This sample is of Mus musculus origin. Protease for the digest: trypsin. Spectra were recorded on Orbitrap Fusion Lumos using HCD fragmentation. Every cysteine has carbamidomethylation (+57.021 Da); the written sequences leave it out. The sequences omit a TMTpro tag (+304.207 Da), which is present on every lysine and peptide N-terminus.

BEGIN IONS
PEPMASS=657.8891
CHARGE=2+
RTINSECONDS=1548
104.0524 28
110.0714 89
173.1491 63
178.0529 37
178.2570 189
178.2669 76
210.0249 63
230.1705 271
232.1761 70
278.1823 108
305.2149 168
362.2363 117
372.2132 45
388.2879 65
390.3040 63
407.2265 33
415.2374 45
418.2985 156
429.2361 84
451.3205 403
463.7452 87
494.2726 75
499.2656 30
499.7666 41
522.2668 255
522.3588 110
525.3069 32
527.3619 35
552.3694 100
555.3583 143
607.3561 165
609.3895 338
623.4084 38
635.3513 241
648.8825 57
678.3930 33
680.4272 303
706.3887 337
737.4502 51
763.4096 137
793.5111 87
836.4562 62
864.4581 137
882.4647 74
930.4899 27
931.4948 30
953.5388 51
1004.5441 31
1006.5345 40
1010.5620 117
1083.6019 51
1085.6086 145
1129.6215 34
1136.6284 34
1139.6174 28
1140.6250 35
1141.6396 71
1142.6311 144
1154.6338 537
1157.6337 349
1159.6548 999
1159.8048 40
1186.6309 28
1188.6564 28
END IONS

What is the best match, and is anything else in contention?
- GCIAGTK, firm, 99%

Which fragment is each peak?
  305.2149 whole tag
  362.2363 b1
  451.3205 y1
  494.2726 a2
  522.2668 b2
  552.3694 y2
  607.3561 a3
  609.3895 y3
  635.3513 b3
  648.8825 p-H2O^2
  678.3930 a4
  680.4272 y4
  706.3887 b4
  763.4096 b5
  793.5111 y5
  864.4581 b6
  953.5388 y6